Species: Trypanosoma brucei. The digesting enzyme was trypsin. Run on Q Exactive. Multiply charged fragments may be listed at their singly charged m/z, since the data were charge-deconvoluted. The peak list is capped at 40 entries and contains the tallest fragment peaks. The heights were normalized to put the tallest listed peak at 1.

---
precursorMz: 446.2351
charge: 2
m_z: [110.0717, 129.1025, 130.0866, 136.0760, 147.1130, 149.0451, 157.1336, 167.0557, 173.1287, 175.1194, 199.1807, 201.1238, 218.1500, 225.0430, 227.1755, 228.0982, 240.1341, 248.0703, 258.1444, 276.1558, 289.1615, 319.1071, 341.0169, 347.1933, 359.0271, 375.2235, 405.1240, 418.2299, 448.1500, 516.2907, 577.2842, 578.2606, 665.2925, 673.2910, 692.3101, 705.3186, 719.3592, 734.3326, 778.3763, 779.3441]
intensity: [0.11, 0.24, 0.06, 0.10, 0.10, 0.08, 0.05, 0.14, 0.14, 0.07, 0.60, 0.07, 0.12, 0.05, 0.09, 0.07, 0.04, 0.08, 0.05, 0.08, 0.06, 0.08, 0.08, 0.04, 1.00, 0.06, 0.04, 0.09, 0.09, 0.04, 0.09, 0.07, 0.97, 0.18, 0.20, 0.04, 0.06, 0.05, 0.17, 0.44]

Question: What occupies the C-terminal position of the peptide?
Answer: K = lysine.

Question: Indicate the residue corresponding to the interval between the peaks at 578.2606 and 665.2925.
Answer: That is a gap of 87.0319, so it matches serine (S) (residue mass 87.0320).

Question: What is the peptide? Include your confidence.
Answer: IISC[Carbamidomethyl]AEAK
Confidence: high, 99%
Not ruled out: none found

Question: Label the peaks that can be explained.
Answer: 147.1130 y1 | 218.1500 y2 | 347.1933 y3 | 418.2299 y4 | 578.2606 y5 | 665.2925 y6 | 778.3763 y7 | 227.1755 b2 | 129.1025 y1-H2O | 130.0866 y1-NH3 | 201.1238 y2-NH3 | 199.1807 a2 | 319.1071 internal SC[Carbamidomethyl]A | 448.1500 internal SC[Carbamidomethyl]AE

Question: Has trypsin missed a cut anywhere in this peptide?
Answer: None were missed.

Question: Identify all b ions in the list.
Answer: b2.

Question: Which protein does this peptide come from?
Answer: adenine phosphoribosyltransferase (Tb07.43M14.180, Q57V32), residues 225 to 232.

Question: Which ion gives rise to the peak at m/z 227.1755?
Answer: Peak at m/z 227.1755, assigned b2: the first 2 residues (II), charge 1+.